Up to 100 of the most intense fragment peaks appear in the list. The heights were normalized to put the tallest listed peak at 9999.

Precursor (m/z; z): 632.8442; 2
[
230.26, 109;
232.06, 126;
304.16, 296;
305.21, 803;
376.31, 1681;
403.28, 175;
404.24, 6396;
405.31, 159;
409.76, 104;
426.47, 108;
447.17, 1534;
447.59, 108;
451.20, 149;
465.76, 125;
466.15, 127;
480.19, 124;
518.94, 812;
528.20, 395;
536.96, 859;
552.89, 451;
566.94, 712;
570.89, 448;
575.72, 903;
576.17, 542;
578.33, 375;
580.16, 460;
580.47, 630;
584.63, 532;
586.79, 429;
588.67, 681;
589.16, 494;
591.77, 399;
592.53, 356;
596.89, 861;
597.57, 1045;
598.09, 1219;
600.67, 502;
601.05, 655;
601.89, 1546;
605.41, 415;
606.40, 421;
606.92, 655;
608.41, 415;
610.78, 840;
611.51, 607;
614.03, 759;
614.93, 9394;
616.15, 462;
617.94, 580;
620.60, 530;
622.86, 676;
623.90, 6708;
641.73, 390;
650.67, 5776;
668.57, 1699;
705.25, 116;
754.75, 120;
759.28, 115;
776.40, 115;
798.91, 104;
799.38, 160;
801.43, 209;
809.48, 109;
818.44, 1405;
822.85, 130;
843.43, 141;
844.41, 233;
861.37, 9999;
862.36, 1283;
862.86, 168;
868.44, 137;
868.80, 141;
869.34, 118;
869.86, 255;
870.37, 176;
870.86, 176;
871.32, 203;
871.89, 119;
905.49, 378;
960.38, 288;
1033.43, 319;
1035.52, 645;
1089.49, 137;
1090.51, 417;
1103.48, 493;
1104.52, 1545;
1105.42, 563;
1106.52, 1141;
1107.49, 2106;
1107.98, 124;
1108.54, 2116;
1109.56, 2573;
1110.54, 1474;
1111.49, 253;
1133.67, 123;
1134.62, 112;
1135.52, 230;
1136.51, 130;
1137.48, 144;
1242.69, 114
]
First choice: [+304.2071]-VPSTESQGR, probability 99%
Modifications: a TMTpro tag on the N-terminus
Molecular formula: C46[13C]7H90N14[15N]2O19
Error: -0.4 ppm
Matched intensity: 35%
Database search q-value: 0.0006
Protein match: Peptide chain release factor 1 (prfA, A0A291QG51)
Taxon: Streptomyces formicae
Precursor neutral mass: 1263.674 Da
Stretches of unproven order: P2-T4
Peak labels: 376.31 is a1, 404.24 is b1, 405.31 is b1 isotope, 447.17 is y4, 576.17 is y5, 623.90 is parent-H2O^2+, 818.44 is b5, 844.41 is y8-NH3, 861.37 is y8, 862.36 is y8 isotope, 905.49 is b6, 1033.43 is b7, 1090.51 is b8

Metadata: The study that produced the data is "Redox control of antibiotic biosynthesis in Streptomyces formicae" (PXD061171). The sample was obtained from Streptomyces formicae. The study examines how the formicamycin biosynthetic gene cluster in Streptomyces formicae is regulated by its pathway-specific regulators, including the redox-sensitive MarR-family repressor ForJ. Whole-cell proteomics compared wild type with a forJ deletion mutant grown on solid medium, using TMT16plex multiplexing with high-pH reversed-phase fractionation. Recorded for this sample: material: whole-cell biomass; medium: SFM agar; time: 5 days growth. Enzymatic digestion was performed using trypsin. Instrument: Orbitrap Eclipse (fragmentation by CID). MS2 resolution: low (0.5 m/z tolerance).